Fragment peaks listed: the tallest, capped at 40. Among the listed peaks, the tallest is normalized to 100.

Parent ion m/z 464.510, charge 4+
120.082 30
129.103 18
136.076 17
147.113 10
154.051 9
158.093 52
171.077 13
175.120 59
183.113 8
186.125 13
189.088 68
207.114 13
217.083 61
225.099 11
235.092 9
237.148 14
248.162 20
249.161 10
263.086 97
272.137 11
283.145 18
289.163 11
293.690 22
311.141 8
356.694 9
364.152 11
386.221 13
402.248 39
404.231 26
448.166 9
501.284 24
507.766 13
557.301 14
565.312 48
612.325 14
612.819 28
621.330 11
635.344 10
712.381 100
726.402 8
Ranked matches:
* AGKFPIQVSHNESLVTK (confidence 90%)
Formula: C83H135N23O25
Calculated monoisotopic mass: 1853.9999 Da
Protein match: Large ribosomal subunit protein uL1 (MGAL_10B054213, A0A8B6CGB4)
Precursor neutral mass: 1854.011 Da
Order not fixed by the main ion series: A1-F4, S9-V15
Fragment matches: {"120.082": "immonium F", "129.103": "y1-H2O", "147.113": "y1", "248.162": "y2", "386.221": "b4-H2O", "404.231": "b4", "501.284": "b5", "507.766": "y9²⁺", "557.301": "y10²⁺", "612.325": "y11-H2O²⁺", "612.819": "y11-NH3²⁺", "621.330": "y11²⁺", "726.402": "y13²⁺"}

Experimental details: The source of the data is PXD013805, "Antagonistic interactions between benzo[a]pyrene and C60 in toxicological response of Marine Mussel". The sample was prepared from Mytilus galloprovincialis. Digestive gland homogenised in RIPA buffer; 100 µg protein digested by FASP with trypsin, STAGE-tip cleanup; nano RSLC separation, positive ESI on Orbitrap Velos Pro, data-dependent top-10 CID, label-free. Sample details: material: digestive gland. Digested with trypsin. MS/MS acquired on LTQ Orbitrap Velos.